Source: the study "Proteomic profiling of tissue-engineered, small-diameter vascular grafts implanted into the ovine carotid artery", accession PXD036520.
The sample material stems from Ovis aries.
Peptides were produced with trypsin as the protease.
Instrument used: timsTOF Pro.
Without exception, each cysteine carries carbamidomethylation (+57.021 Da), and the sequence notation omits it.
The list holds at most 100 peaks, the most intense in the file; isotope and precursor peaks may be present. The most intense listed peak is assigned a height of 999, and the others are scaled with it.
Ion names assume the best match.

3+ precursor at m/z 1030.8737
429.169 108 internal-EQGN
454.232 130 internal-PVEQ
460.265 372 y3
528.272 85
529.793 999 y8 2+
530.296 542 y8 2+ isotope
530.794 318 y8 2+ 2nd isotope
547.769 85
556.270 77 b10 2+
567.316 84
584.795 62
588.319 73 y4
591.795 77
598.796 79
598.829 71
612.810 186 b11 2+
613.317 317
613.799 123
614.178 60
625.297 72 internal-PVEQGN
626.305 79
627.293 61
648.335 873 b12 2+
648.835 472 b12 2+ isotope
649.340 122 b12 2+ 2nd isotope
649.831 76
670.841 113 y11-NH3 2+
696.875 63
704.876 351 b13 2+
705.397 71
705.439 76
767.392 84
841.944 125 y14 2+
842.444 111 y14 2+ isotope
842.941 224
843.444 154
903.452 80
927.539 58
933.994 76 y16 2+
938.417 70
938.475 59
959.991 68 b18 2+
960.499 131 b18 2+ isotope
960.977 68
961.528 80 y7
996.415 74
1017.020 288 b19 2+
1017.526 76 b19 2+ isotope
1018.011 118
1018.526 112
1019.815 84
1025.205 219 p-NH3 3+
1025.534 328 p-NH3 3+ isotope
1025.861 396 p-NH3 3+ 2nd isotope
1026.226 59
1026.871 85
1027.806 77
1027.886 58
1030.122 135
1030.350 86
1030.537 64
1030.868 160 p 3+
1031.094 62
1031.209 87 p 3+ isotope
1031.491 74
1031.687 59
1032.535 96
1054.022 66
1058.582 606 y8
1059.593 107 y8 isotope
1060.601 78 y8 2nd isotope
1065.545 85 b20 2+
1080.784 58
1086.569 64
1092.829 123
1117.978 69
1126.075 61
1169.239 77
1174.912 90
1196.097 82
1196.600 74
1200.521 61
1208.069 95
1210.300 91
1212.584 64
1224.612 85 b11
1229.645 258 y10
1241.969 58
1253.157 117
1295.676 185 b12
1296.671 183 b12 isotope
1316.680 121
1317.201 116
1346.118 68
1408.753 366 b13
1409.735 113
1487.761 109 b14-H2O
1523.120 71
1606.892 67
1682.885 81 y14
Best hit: SVHPYEVAEVIALPVEQGNPPYLQWVR (confident, 99%)
Calculated monoisotopic mass: 3089.5975 Da
Bonds covered: 10 of 26
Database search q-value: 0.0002
Neutral mass: 3089.599 Da
Stretches of unproven order: S1-V10, P14-Q17, P21-L23, W25-R27